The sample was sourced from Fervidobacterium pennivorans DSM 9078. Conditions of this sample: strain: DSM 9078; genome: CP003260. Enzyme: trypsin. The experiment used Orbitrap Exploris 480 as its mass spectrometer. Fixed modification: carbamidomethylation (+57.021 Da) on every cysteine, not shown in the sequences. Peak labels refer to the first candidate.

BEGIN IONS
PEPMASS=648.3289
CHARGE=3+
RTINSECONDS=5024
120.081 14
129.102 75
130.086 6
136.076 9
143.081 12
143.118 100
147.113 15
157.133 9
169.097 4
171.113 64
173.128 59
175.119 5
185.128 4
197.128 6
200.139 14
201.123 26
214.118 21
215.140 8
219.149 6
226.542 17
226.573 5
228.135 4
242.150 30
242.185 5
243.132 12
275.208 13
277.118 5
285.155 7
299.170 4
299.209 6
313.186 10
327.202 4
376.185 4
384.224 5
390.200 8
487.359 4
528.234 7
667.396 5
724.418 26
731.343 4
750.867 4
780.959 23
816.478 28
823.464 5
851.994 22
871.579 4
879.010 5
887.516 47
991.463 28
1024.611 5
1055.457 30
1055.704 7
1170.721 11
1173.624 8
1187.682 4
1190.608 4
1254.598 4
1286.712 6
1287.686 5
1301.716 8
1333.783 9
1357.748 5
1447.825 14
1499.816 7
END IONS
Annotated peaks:
- a2, 173.13
- y8, 1055.46
- y8-64, 991.46
- b2, 201.12
- imm. F, 120.08
- y8^2, 528.23
- y1, 175.12
- y10, 1254.60
- y12^2, 750.87
Possible peptides:
1. TVLEFVAKPFSM[+15.9949]EWSR, 90%
Modifications: oxidation on M12
Chemical formula: C90H135N21O25S
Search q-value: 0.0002
Observed mass: 1941.965 Da